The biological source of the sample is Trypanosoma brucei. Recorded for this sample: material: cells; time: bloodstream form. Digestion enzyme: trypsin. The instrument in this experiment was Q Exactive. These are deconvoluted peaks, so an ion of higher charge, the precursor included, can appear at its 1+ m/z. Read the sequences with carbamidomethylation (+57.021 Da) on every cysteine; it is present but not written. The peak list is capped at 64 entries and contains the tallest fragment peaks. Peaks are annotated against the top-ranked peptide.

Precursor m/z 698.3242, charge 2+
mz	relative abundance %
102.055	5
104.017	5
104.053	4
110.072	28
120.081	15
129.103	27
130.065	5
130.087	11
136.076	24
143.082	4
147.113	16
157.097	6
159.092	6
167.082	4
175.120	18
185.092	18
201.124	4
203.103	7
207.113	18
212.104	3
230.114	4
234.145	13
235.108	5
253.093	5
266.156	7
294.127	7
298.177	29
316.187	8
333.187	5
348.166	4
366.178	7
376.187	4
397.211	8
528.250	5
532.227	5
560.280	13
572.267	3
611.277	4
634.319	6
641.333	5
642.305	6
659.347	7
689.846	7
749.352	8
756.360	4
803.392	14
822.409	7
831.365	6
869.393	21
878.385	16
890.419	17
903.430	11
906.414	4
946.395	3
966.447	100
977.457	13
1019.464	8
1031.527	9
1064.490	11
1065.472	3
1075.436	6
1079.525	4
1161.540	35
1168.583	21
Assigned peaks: 175.120 [y1], 634.319 [y5], 749.352 [y6], 878.385 [y7], 977.457 [y8], 1064.490 [y9], 1161.540 [y10], 235.108 [b2], 572.267 [y10-H2O 2+], 207.113 [a2], 102.055 [E immonium], 120.081 [F immonium]
Call: SFPSVEDETTQR (prob. 99%)
Modified residues: none; Molecular formula: C58H90N16O24; Monoisotopic mass: 1394.6314 Da; Cleavages seen: 7 of 11; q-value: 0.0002; Precursor neutral mass: 1394.634 Da; Stretches of unproven order: S1-F2, E8-Q11